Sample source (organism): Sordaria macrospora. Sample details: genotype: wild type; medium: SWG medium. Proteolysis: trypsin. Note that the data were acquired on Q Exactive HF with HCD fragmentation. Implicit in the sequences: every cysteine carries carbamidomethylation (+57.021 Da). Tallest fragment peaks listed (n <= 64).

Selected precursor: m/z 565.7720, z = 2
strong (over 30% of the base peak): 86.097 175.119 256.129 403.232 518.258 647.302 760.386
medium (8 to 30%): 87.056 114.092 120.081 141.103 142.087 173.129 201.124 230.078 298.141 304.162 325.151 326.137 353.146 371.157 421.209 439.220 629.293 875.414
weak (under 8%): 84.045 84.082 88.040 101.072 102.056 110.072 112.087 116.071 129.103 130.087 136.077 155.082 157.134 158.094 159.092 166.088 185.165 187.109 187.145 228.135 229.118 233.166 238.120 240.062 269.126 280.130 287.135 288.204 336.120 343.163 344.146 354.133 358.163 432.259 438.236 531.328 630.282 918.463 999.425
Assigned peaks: 175.119 [y1 +R], 304.162 [y2 +E], 403.232 [y3 +V], 518.258 [y4 +D], 647.302 [y5 +E], 760.386 [y6 +I], 875.414 [y7 +D], 142.087 [b1 +[+27.9949]-L], 256.129 [b2 +N], 371.157 [b3 +D], 158.094 [y1-NH3], 287.135 [y2-NH3], 629.293 [y5-H2O], 238.120 [b2-H2O], 353.146 [b3-H2O], 354.133 [b3-NH3], 114.092 [a1], 228.135 [a2], 343.163 [a3], 201.124 [DI-CO internal], 229.118 [DI internal], 230.078 [ND internal], 326.137 [EDV-H2O internal], 344.146 [EDV internal], 358.163 [DIE internal], 84.045 [immonium E-H2O], 86.097 [immonium L/I], 87.056 [immonium N], 88.040 [immonium D], 102.056 [immonium E], 112.087 [immonium R-NH3]
Possible identities:
1. [+27.9949]-LNDIEDVER, 0.85
2. anything else, 0.15
Mods: formylation on the N-terminus
Error: +3.8 ppm
Intensity explained: 78%
Bond coverage: 8 of 8
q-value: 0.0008
Protein match: Inorganic pyrophosphatase (SMACR_00229, A0A8S9A903)
Protein positions: 260-268
Residues whose order the peaks leave open: none